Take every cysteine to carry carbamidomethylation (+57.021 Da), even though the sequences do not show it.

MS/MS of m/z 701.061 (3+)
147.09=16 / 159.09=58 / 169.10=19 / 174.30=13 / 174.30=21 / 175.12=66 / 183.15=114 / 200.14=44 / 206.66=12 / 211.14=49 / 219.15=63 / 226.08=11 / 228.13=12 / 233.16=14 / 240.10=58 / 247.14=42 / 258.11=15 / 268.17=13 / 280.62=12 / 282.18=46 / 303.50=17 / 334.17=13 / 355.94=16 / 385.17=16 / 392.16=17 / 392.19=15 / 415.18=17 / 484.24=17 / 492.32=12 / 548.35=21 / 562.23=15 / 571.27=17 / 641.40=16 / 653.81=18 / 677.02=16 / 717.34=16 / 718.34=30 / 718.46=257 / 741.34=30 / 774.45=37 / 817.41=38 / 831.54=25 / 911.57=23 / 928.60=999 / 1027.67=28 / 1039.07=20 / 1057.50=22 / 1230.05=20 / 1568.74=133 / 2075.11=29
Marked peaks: 175.12: y1 +R | 548.35: y4 +FII | 718.46: y6 +GL | 831.54: y7 +L | 928.60: y8 +P | 1027.67: y9 +V | 247.14: b2 +VF | 334.17: b3 +S | 718.34: b7 | 817.41: b8 +V | 911.57: y8-NH3 | 219.15: a2 | 183.15: internal-PL-CO | 200.14: internal-QV-CO | 211.14: internal-PL | 228.13: internal-QV | 240.10: internal-EQ-H2O | 258.11: internal-EQ | 268.17: internal-PLG | 385.17: internal-PTEG | 415.18: internal-SPTE | 484.24: internal-PTEGV | 641.40: internal-PLGLFI
Plausible peptides:
1. VFSPTEGVEQVPLGLFIIR - 0.99
PTMs: none
Chemical formula: C99H157N23O27
Calculated mass: 2100.1619 Da
Protein: U6 snRNA-associated Sm-like protein LSm8 (LSM8, A0A3Q0KTE3)
Residues: 45-63
Order taken from the database: V1-F2, P4-G7, E9-Q10, G14-L15, F16-I18

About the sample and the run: The material is from Schistosoma mansoni. Recorded for this sample: material: esophageal fragment; time: adult, 45 days after mouse infection. Proteolytic enzyme: trypsin.